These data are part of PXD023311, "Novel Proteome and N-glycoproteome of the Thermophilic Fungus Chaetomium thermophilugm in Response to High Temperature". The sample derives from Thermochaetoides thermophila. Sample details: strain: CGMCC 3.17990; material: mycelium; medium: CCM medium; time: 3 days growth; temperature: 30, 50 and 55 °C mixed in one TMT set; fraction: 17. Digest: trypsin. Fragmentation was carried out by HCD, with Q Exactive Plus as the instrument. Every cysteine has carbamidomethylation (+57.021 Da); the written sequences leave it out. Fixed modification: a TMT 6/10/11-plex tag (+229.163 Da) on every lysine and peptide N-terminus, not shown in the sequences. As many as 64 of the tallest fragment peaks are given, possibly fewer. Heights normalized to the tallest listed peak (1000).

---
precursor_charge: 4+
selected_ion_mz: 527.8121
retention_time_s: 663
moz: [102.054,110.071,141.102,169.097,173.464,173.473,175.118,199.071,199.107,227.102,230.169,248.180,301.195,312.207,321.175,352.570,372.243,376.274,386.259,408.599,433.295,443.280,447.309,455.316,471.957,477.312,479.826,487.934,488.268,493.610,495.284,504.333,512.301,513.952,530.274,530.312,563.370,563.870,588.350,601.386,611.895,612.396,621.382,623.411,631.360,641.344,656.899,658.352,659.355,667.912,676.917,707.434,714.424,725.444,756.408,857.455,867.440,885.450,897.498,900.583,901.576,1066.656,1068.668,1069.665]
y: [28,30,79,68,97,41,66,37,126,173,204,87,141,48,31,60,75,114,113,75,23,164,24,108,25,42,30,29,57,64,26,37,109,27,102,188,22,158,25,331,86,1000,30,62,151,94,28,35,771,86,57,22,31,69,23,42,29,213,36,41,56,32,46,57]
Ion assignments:
612.396 y(7)(2+)
659.355 b(5)
601.386 y(3)
885.450 b(7)
230.169 tag ion
530.312 b(4)
227.102 internal EP
443.280 b(3)
563.870 y(6)(2+)
631.360 a(5)
301.195 y(3)(2+)
199.107 internal EP-CO
376.274 y(1)
512.301 b(4)-H2O
455.316 internal PK
641.344 b(5)-H2O
667.912 y(8)-H2O(2+)
141.102 internal PA-CO
372.243 b(2)
408.599 y(7)(3+)
725.444 y(9)(2+)
169.097 internal PA
352.570 y(5)(3+)
676.917 y(8)(2+)
857.455 a(7)
504.333 y(2)
479.826 y(4)(2+)
867.440 b(7)-H2O
102.054 imm. E
756.408 b(6)
Best match: AAASEPEPAPKPQK, 99%
Modified residues: only the fixed ones
Intensity explained: 75%
Bonds covered: 12 of 13
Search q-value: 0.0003
Source protein: Signal recognition particle subunit SRP68 (CTHT_0033730, G0S5V2)
Species: Chaetomium thermophilum